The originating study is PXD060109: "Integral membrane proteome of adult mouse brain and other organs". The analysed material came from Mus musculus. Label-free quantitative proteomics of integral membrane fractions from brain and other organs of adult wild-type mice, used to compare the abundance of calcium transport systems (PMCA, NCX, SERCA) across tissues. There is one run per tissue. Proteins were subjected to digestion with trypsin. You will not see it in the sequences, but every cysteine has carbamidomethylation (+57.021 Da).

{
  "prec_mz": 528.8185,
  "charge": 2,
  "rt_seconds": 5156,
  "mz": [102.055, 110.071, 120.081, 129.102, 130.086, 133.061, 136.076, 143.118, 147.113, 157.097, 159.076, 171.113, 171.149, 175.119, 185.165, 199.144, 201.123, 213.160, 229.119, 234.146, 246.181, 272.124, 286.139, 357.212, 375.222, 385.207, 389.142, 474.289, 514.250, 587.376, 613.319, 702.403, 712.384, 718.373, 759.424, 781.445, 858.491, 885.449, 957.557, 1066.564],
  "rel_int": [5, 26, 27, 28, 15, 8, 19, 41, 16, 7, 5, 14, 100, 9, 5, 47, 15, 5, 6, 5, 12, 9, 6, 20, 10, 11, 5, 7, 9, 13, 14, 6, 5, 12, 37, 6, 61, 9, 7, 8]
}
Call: VVVGDLVEVK (confidence 0.99)
Modified residues: none; Chemical formula: C48H85N11O15; Calculated monoisotopic mass: 1055.6227 Da; Precursor error: -0.2 ppm; Matched intensity: 67%; Backbone bonds with an ion: 9 of 9; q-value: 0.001; Observed mass: 1055.622 Da; Specificity: one end was not made by the enzyme
Peak identities: 147.11: y1+ +K; 246.18: y2+ +V; 375.22: y3+ +E; 474.29: y4+ +V; 587.38: y5+ +L; 702.40: y6+ +D; 759.42: y7+ +G; 858.49: y8+ +V; 957.56: y9+ +V; 199.14: b2+ +VV; 129.10: y1-H2O+; 130.09: y1-NH3+; 357.21: y3-H2O+; 171.15: a2+; 157.10: internal VG; 185.17: internal LV-CO; 201.12: internal DL-CO; 213.16: internal LV; 229.12: internal DL; 272.12: internal VGD; 286.14: internal GDL; 385.21: internal VGDL; 102.06: immonium E